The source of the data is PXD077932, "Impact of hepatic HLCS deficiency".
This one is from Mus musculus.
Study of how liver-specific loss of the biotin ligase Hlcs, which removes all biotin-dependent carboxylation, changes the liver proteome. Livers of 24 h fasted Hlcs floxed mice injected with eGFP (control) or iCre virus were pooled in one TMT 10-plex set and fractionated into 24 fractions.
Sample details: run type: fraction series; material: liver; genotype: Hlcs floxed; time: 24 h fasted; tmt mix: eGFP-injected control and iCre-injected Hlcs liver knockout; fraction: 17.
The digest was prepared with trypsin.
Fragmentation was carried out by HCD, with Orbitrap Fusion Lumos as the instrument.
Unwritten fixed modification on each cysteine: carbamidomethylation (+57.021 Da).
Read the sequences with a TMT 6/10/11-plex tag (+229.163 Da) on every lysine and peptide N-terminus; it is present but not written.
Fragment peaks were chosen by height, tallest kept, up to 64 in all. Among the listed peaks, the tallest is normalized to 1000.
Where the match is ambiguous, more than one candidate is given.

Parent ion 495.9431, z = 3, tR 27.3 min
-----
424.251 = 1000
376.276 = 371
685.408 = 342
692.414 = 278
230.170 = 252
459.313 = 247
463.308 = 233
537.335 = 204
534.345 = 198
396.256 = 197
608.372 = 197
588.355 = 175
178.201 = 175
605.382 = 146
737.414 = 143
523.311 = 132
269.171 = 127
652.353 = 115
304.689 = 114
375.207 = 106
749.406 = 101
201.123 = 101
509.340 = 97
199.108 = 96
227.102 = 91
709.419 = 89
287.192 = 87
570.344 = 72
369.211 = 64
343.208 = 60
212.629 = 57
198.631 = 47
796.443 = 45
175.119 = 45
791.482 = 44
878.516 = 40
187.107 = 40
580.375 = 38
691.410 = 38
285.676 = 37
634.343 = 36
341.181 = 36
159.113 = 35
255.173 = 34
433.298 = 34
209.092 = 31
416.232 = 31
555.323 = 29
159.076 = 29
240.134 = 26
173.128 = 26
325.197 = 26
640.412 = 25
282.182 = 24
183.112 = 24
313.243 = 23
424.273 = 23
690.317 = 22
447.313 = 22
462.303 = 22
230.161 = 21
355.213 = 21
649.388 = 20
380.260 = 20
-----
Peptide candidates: {"GHIAEPEM(+15.99)K": 0.99}
Elemental formula: C59[13C]8H110N14[15N]2O19S
Mass error: +0.8 ppm
Intensity explained: 68%
Bonds covered: 8 of 8
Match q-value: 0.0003
Protein match: U6 snRNA (guanine-N(2))-methyltransferase THUMPD2 (Thumpd2, Q9CZB3)
Residues: 430-438
Taxon: Mus musculus
Observed mass: 1484.807 Da
Order not fixed by the main ion series: none
What each peak is:
199.108  int(EP-CO)
209.092  int(EP-H2O)
212.629  b2++
227.102  int(EP)
230.170  intact tag
269.171  b3++
287.192  b1
304.689  b4++
343.208  y4-CH4SO++
369.211  b5++
375.207  y4++
376.276  y1
396.256  a2
424.251  b2
459.313  y2-CH4SO
509.340  a3
523.311  y2
537.335  b3
580.375  a4
588.355  y3-CH4SO
608.372  b4
634.343  y3-H2O
652.353  y3
685.408  y4-CH4SO
709.419  a5
737.414  b5
749.406  y4